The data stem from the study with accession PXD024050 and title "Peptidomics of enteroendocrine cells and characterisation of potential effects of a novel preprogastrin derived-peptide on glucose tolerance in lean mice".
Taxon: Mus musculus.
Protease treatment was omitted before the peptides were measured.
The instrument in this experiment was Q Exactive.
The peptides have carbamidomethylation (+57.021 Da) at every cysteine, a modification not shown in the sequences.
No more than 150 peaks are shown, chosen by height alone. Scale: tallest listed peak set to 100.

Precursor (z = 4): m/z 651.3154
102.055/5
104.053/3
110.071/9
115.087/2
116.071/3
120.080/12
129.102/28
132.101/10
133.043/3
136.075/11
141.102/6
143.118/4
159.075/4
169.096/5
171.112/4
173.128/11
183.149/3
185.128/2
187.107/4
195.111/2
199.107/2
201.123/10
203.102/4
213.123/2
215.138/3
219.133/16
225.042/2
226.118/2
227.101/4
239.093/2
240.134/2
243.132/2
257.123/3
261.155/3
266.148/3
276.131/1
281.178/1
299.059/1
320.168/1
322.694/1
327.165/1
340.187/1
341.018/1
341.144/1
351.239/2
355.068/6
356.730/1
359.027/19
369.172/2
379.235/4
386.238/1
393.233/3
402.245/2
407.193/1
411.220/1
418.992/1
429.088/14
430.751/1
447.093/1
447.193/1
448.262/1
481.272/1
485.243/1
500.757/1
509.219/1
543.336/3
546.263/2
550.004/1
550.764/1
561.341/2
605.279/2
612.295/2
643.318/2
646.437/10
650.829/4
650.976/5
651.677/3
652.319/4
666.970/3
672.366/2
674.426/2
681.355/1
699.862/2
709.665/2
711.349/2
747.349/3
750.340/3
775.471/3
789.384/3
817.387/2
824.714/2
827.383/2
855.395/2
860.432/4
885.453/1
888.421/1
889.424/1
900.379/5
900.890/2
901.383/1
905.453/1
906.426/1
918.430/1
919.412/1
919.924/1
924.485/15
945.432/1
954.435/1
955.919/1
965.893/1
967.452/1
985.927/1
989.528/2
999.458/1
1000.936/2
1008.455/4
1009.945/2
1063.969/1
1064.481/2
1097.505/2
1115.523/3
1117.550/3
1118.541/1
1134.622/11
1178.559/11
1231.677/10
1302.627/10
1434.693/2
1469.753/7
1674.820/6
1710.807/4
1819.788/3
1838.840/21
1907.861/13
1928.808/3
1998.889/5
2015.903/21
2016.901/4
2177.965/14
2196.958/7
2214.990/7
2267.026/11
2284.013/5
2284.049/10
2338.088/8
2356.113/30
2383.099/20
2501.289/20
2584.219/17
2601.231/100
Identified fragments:
| m/z | ion |
|---|---|
| 132.101 | y1 +I |
| 219.133 | y2 +S |
| 900.379 | y16 2+ |
| 1928.808 | y17 +E |
| 320.168 | b2 +YR |
| 448.262 | b3 +K |
| 561.341 | b4 +L |
| 281.178 | b4 2+ |
| 674.426 | b5 +L |
| 402.245 | b6 2+ +E |
| 430.751 | b7 2+ +G |
| 989.528 | b8 +E |
| 1434.693 | b11 +ECR |
| 855.395 | b14 2+ +MSG |
| 1838.840 | b15 +E |
| 1998.889 | b16 +C |
| 666.970 | b16 3+ |
| 1063.969 | b17 2+ +K |
| 709.665 | b17 3+ |
| 201.123 | y2-H2O |
| 543.336 | b4-H2O |
| 393.233 | b6-H2O 2+ |
| 2196.958 | b18-NH3 |
| 2267.026 | b19-H2O |
| 646.437 | a5 |
| 102.055 | E immonium |
| 104.053 | M immonium |
| 133.043 | C(cam) immonium |
| 136.075 | Y immonium |
Assignment: YRKLLEGEECRMSGECKSAVSI
Posterior probability: 99%
Share of listed intensity explained: 19%
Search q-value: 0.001
Species: Mus musculus
Precursor neutral mass: 2601.232 Da
Stretches of unproven order: Y1-R2, E9-R11, M12-G14, S18-V20